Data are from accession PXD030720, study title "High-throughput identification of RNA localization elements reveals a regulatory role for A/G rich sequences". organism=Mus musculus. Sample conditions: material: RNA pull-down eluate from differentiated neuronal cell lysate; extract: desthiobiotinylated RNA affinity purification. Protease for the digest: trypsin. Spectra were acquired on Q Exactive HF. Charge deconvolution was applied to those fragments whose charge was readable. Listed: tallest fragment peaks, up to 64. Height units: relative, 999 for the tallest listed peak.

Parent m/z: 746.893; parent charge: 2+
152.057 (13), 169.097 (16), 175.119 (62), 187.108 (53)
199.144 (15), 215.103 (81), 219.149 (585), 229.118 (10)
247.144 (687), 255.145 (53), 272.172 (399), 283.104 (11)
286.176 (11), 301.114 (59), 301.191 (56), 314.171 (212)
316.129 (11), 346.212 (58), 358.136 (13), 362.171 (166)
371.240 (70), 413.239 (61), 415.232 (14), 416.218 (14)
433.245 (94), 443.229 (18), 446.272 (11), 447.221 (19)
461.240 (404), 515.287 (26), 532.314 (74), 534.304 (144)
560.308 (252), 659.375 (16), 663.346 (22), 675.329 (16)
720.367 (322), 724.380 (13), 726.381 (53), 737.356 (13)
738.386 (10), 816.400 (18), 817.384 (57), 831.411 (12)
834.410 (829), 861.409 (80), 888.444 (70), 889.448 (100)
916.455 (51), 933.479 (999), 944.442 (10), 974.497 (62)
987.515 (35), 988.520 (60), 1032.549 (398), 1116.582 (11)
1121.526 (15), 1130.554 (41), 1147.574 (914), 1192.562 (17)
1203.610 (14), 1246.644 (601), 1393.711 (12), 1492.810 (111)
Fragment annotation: 933.479 (y8), 1147.574 (y10), 834.410 (y7), 247.144 (b2), 1246.644 (y11), 219.149 (a2), 461.240 (b4), 272.172 (y2), 1032.549 (y9), 720.367 (y6), 560.308 (b5), 314.171 (int(VDV)), 362.171 (int(FVD)), 534.304 (y4), 433.245 (a4), 215.103 (int(VD)), 532.314 (a5), 371.240 (y3), 175.119 (y1), 413.239 (int(VDVV)), 301.114 (int(NGE)), 346.212 (b3), 817.384 (y7-17), 255.145 (y2-17), 187.108 (int(VD-28)), 916.455 (y8-17), 1130.554 (y10-17), 663.346 (y5), 816.400 (y7-18), 443.229 (b4-18), 659.375 (b6), 199.144 (int(VV)), 1203.610 (b11-18), 1393.711 (y12), 283.104 (int(NGE-18)), 738.386 (prec-17(2+))
Suggested sequence: VFVDVVNGEYVPR
ID confidence: high, 99%
Alternatives: none in contention
Molecular formula: C69H105N17O20 | Share of listed intensity explained: 90% | Bond coverage: 12 of 12 | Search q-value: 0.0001 | Protein: Unconventional prefoldin RPB5 interactor (Uri1, Q3TLD5) | Order not shown by the fragments: none